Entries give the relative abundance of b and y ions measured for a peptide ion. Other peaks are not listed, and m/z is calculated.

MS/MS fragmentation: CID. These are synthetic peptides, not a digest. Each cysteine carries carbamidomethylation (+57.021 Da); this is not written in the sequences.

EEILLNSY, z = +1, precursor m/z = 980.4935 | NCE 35
mass 372.177 h 18 ion b3
mass 383.156 h 6 ion y3
mass 485.261 h 40 ion b4
mass 496.240 h 21 ion y4
mass 598.345 h 74 ion b5
mass 609.324 h 35 ion y5
mass 712.388 h 51 ion b6
mass 722.408 h 20 ion y6
mass 799.420 h 100 ion b7
mass 851.451 h 7 ion y7

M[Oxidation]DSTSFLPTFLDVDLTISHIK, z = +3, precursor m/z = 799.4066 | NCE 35
mass 242.648 h 1 ion y4^2+
mass 260.197 h 1 ion y2
mass 263.070 h 19 ion b2
mass 349.713 h 1 ion y6^2+
mass 350.102 h 7 ion b3
mass 397.256 h 3 ion y3
mass 406.255 h 2 ion y7^2+
mass 451.149 h 4 ion b4
mass 484.288 h 12 ion y4
mass 513.303 h 2 ion y9^2+
mass 538.181 h 5 ion b5
mass 570.817 h 1 ion y10^2+
mass 597.372 h 5 ion y5
mass 627.359 h 6 ion y11^2+
mass 685.250 h 5 ion b6
mass 698.420 h 11 ion y6
mass 700.893 h 7 ion y12^2+
mass 751.417 h 5 ion y13^2+
mass 799.943 h 1 ion y14^2+
mass 811.504 h 6 ion y7
mass 856.485 h 54 ion y15^2+
mass 895.387 h 1 ion b8
mass 926.531 h 14 ion y8
mass 930.019 h 75 ion y16^2+
mass 973.535 h 100 ion y17^2+
mass 996.434 h 2 ion b9
mass 1024.059 h 98 ion y18^2+
mass 1025.599 h 25 ion y9
mass 1067.575 h 79 ion y19^2+
mass 1069.012 h 36 ion b19^2+
mass 1125.089 h 18 ion y20^2+
mass 1125.554 h 18 ion b20^2+
mass 1140.626 h 12 ion y10
mass 1143.503 h 2 ion b10
mass 1253.710 h 5 ion y11
mass 1256.587 h 2 ion b11
mass 1371.614 h 1 ion b12
mass 1400.778 h 2 ion y12
mass 1470.682 h 1 ion b13
mass 1501.826 h 1 ion y13
mass 1585.709 h 1 ion b14
mass 1598.879 h 5 ion y14
mass 1698.793 h 1 ion b15
mass 1799.841 h 1 ion b16

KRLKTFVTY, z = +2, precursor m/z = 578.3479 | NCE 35
mass 182.081 h 4 ion y1
mass 283.129 h 8 ion y2
mass 285.203 h 1 ion b2
mass 379.708 h 1 ion y6^2+
mass 382.197 h 1 ion y3
mass 387.753 h 2 ion b6^2+
mass 398.287 h 1 ion b3
mass 437.287 h 16 ion b7^2+
mass 487.811 h 52 ion b8^2+
mass 514.300 h 100 ion y8^2+
mass 526.382 h 3 ion b4
mass 529.266 h 1 ion y4
mass 627.430 h 1 ion b5
mass 630.313 h 1 ion y5
mass 758.408 h 1 ion y6
mass 774.498 h 3 ion b6
mass 871.492 h 1 ion y7
mass 873.567 h 15 ion b7
mass 974.615 h 1 ion b8
mass 1027.594 h 1 ion y8

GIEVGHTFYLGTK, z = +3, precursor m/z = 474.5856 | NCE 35
mass 147.113 h 1 ion y1
mass 171.113 h 7 ion b2
mass 209.637 h 1 ion y4^2+
mass 248.160 h 1 ion y2
mass 291.168 h 1 ion y5^2+
mass 297.156 h 1 ion b6^2+
mass 300.155 h 2 ion b3
mass 305.182 h 1 ion y3
mass 364.703 h 1 ion y6^2+
mass 399.224 h 2 ion b4
mass 415.226 h 1 ion y7^2+
mass 418.266 h 4 ion y4
mass 421.214 h 1 ion b8^2+
mass 456.245 h 4 ion b5
mass 483.756 h 1 ion y8^2+
mass 502.745 h 1 ion b9^2+
mass 512.267 h 8 ion y9^2+
mass 559.287 h 1 ion b10^2+
mass 561.801 h 10 ion y10^2+
mass 581.329 h 2 ion y5
mass 587.798 h 1 ion b11^2+
mass 593.304 h 1 ion b6
mass 626.322 h 100 ion y11^2+
mass 638.322 h 1 ion b12^2+
mass 694.352 h 1 ion b7
mass 728.398 h 1 ion y6
mass 829.445 h 1 ion y7
mass 841.420 h 1 ion b8
mass 966.504 h 1 ion y8
mass 1004.484 h 1 ion b9
mass 1023.526 h 1 ion y9

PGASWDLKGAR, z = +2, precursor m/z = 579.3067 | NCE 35
mass 155.081 h 1 ion b2
mass 175.119 h 6 ion y1
mass 226.119 h 20 ion b3
mass 246.156 h 4 ion y2
mass 303.178 h 38 ion y3
mass 313.151 h 13 ion b4
mass 330.195 h 1 ion y6^2+
mass 423.235 h 8 ion y7^2+
mass 428.222 h 2 ion b8^2+
mass 431.272 h 38 ion y4
mass 456.732 h 2 ion b9^2+
mass 466.751 h 26 ion y8^2+
mass 492.251 h 2 ion b10^2+
mass 499.230 h 12 ion b5
mass 502.270 h 57 ion y9^2+
mass 530.780 h 98 ion y10^2+
mass 544.357 h 100 ion y5
mass 614.257 h 53 ion b6
mass 659.383 h 82 ion y6
mass 727.341 h 7 ion b7
mass 845.463 h 65 ion y7
mass 855.436 h 25 ion b8
mass 912.457 h 3 ion b9
mass 932.495 h 49 ion y8
mass 983.495 h 11 ion b10
mass 1003.532 h 15 ion y9
mass 1060.553 h 23 ion y10

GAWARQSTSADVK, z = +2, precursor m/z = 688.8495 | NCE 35
mass 246.181 h 23 ion y2
mass 315.145 h 2 ion b3
mass 335.675 h 1 ion b6^2+
mass 361.208 h 2 ion y3
mass 379.191 h 1 ion b7^2+
mass 386.182 h 1 ion b4
mass 418.211 h 1 ion y8^2+
mass 432.245 h 2 ion y4
mass 473.230 h 1 ion b9^2+
mass 496.262 h 1 ion y9^2+
mass 508.749 h 1 ion b10^2+
mass 519.277 h 3 ion y5
mass 542.283 h 5 ion b5
mass 566.263 h 7 ion b11^2+
mass 615.797 h 3 ion b12^2+
mass 620.325 h 3 ion y6
mass 624.820 h 8 ion y11^2+
mass 660.339 h 3 ion y12^2+
mass 670.342 h 15 ion b6
mass 707.357 h 2 ion y7
mass 757.374 h 4 ion b7
mass 835.416 h 2 ion y8
mass 858.422 h 6 ion b8
mass 945.454 h 3 ion b9
mass 991.517 h 2 ion y9
mass 1016.491 h 8 ion b10
mass 1062.554 h 1 ion y10
mass 1131.518 h 100 ion b11
mass 1230.586 h 22 ion b12
mass 1248.633 h 2 ion y11

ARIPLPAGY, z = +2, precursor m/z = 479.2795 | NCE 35
mass 182.081 h 14 ion y1
mass 219.645 h 1 ion b4^2+
mass 228.146 h 2 ion b2
mass 239.103 h 22 ion y2
mass 276.187 h 1 ion b5^2+
mass 310.140 h 1 ion y3
mass 324.713 h 5 ion b6^2+
mass 341.230 h 14 ion b3
mass 360.232 h 5 ion b7^2+
mass 388.742 h 25 ion b8^2+
mass 407.193 h 94 ion y4
mass 438.282 h 1 ion b4
mass 443.761 h 1 ion y8^2+
mass 520.277 h 1 ion y5
mass 551.366 h 100 ion b5
mass 617.329 h 13 ion y6
mass 648.419 h 1 ion b6
mass 719.456 h 37 ion b7
mass 730.413 h 3 ion y7
mass 776.478 h 26 ion b8

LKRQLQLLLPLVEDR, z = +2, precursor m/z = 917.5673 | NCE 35
mass 290.146 h 13 ion y2
mass 398.287 h 7 ion b3
mass 419.188 h 3 ion y3
mass 421.243 h 1 ion y7^2+
mass 440.790 h 1 ion b7^2+
mass 497.332 h 2 ion b8^2+
mass 518.257 h 3 ion y4
mass 526.346 h 3 ion b4
mass 534.327 h 1 ion y9^2+
mass 598.356 h 1 ion y10^2+
mass 602.400 h 3 ion b10^2+
mass 631.341 h 2 ion y5
mass 639.430 h 4 ion b5
mass 658.942 h 2 ion b11^2+
mass 708.477 h 3 ion b12^2+
mass 728.394 h 50 ion y6
mass 767.489 h 8 ion b6
mass 772.998 h 2 ion b13^2+
mass 796.978 h 27 ion y13^2+
mass 830.511 h 4 ion b14^2+
mass 841.478 h 26 ion y7
mass 861.025 h 6 ion y14^2+
mass 880.573 h 9 ion b7
mass 954.562 h 25 ion y8
mass 993.657 h 24 ion b8
mass 1067.646 h 24 ion y9
mass 1106.741 h 66 ion b9
mass 1195.704 h 19 ion y10
mass 1203.794 h 2 ion b10
mass 1308.789 h 18 ion y11
mass 1316.878 h 8 ion b11
mass 1415.946 h 9 ion b12
mass 1436.847 h 26 ion y12
mass 1544.989 h 45 ion b13
mass 1592.948 h 1 ion y13
mass 1660.016 h 100 ion b14

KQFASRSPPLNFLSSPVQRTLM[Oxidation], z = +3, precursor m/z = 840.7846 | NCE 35
mass 238.137 h 1 ion b4^2+
mass 257.161 h 1 ion b2
mass 279.137 h 6 ion y2
mass 380.185 h 5 ion y3
mass 382.210 h 1 ion y6^2+
mass 403.219 h 2 ion b7^2+
mass 404.229 h 1 ion b3
mass 430.737 h 10 ion y7^2+
mass 451.746 h 4 ion b8^2+
mass 474.253 h 8 ion y8^2+
mass 475.266 h 4 ion b4
mass 500.272 h 8 ion b9^2+
mass 536.286 h 14 ion y4
mass 562.298 h 8 ion b5
mass 574.311 h 7 ion y10^2+
mass 613.836 h 20 ion b11^2+
mass 664.345 h 15 ion y5
mass 687.370 h 47 ion b12^2+
mass 718.399 h 17 ion b6
mass 743.912 h 93 ion b13^2+
mass 761.408 h 7 ion y13^2+
mass 763.413 h 10 ion y6
mass 787.428 h 69 ion b14^2+
mass 805.432 h 40 ion b7
mass 830.944 h 18 ion b15^2+
mass 858.461 h 12 ion y15^2+
mass 860.466 h 69 ion y7
mass 879.470 h 4 ion b16^2+
mass 902.484 h 6 ion b8
mass 929.005 h 11 ion b17^2+
mass 947.498 h 42 ion y8
mass 993.034 h 12 ion b18^2+
mass 999.537 h 10 ion b9
mass 1023.544 h 5 ion y18^2+
mass 1034.530 h 71 ion y9
mass 1059.062 h 13 ion y19^2+
mass 1112.621 h 18 ion b10
mass 1121.608 h 28 ion b20^2+
mass 1132.596 h 19 ion y20^2+
mass 1147.614 h 20 ion y10
mass 1178.150 h 100 ion b21^2+
mass 1196.626 h 46 ion y21^2+
mass 1226.664 h 4 ion b11
mass 1294.682 h 6 ion y11
mass 1373.732 h 2 ion b12
mass 1408.725 h 2 ion y12
mass 1486.817 h 2 ion b13
mass 1521.809 h 1 ion y13
mass 1573.849 h 2 ion b14
mass 1660.881 h 1 ion b15

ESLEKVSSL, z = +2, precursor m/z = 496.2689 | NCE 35
mass 132.102 h 1 ion y1
mass 217.082 h 4 ion b2
mass 219.134 h 42 ion y2
mass 267.168 h 1 ion y5^2+
mass 294.155 h 10 ion b5^2+
mass 306.166 h 31 ion y3
mass 330.166 h 2 ion b3
mass 331.690 h 1 ion y6^2+
mass 343.690 h 1 ion b6^2+
mass 387.206 h 4 ion b7^2+
mass 388.232 h 24 ion y7^2+
mass 405.234 h 23 ion y4
mass 430.722 h 17 ion b8^2+
mass 431.748 h 2 ion y8^2+
mass 459.209 h 4 ion b4
mass 533.329 h 100 ion y5
mass 587.304 h 2 ion b5
mass 662.372 h 37 ion y6
mass 686.372 h 5 ion b6
mass 773.404 h 7 ion b7
mass 775.456 h 15 ion y7
mass 860.436 h 5 ion b8
mass 862.488 h 1 ion y8

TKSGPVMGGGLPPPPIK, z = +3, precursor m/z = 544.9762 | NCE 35
mass 159.095 h 1 ion b3^2+
mass 179.128 h 1 ion y3^2+
mass 230.150 h 3 ion b2
mass 236.132 h 1 ion b5^2+
mass 260.197 h 1 ion y2
mass 276.181 h 1 ion y5^2+
mass 317.182 h 1 ion b3
mass 324.708 h 57 ion y6^2+
mass 351.186 h 1 ion b7^2+
mass 357.250 h 1 ion y3
mass 374.203 h 1 ion b4
mass 379.697 h 1 ion b8^2+
mass 381.250 h 2 ion y7^2+
mass 408.208 h 1 ion b9^2+
mass 409.760 h 1 ion y8^2+
mass 436.718 h 1 ion b10^2+
mass 438.271 h 1 ion y9^2+
mass 454.302 h 4 ion y4
mass 466.782 h 1 ion y10^2+
mass 471.256 h 1 ion b5
mass 493.260 h 71 ion b11^2+
mass 551.355 h 3 ion y5
mass 570.325 h 2 ion b6
mass 581.836 h 1 ion y12^2+
mass 590.313 h 1 ion b13^2+
mass 630.363 h 2 ion y13^2+
mass 638.840 h 1 ion b14^2+
mass 648.408 h 100 ion y6
mass 687.366 h 1 ion b15^2+
mass 701.365 h 3 ion b7
mass 702.389 h 5 ion y15^2+
mass 743.908 h 1 ion b16^2+
mass 758.387 h 1 ion b8
mass 761.492 h 1 ion y7
mass 766.437 h 1 ion y16^2+
mass 815.408 h 1 ion b9
mass 818.513 h 1 ion y8
mass 872.429 h 1 ion b10
mass 875.535 h 1 ion y9
mass 932.556 h 1 ion y10
mass 985.514 h 16 ion b11
mass 1063.597 h 1 ion y11